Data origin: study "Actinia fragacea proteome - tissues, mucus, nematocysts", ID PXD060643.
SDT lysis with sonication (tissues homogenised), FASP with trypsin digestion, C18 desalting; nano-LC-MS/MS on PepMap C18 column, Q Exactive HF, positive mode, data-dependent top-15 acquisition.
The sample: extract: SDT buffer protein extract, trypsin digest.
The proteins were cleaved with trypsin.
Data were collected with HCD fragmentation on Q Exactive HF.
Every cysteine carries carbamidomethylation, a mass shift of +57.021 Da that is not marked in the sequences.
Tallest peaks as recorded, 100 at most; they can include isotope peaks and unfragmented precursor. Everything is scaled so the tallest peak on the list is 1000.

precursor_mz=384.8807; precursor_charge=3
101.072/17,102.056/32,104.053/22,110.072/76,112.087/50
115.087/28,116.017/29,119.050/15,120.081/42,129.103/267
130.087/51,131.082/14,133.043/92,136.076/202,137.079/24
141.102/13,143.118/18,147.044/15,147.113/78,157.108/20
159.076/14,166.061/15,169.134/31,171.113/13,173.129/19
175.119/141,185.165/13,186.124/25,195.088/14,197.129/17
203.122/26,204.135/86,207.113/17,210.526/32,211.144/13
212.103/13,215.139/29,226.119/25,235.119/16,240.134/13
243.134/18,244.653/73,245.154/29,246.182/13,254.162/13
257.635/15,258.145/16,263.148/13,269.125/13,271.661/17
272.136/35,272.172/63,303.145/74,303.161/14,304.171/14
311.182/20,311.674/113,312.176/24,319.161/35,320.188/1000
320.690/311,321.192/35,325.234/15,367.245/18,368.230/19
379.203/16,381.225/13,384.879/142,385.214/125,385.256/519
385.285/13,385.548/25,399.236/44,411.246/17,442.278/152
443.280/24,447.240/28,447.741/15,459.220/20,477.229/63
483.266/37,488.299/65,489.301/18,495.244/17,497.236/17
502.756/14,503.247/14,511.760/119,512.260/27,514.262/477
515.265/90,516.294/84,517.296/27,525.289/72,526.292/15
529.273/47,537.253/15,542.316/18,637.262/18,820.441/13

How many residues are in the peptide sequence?
A total of 9 residues.

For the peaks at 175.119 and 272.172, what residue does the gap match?
A gap of 97.053 fits proline (P), residue mass 97.053.

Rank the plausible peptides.
LERDPNRPR
Conf.: very high

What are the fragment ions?
102.06 immonium E, 112.09 immonium R-NH3, 157.11 y1-H2O, 175.12 y1, 212.10 PN internal, 215.14 a2, 243.13 b2, 254.16 y2-H2O, 257.64 b4^2+, 263.15 y4-NH3^2+, 271.66 y4^2+, 272.14 RD internal, 272.17 y2, 304.17 y7^3+, 311.67 y5-NH3^2+, 312.18 y5-NH3^2+ 13C, 320.19 y5^2+, 320.69 y5^2+ 13C, 321.19 y5^2+ 13C2, 379.20 prec-NH3^3+, 381.23 b3-H2O, 384.88 prec^3+, 385.21 prec^3+ 13C, 385.55 prec^3+ 13C2, 399.24 b3, 411.25 y3-NH3, 447.24 y7-NH3^2+, 447.74 y7-NH3^2+ 13C, 497.24 b4-NH3, 511.76 y8-NH3^2+, 512.26 y8-NH3^2+ 13C, 514.26 b4, 515.27 b4 13C, 525.29 y4-NH3, 526.29 y4-NH3 13C, 542.32 y4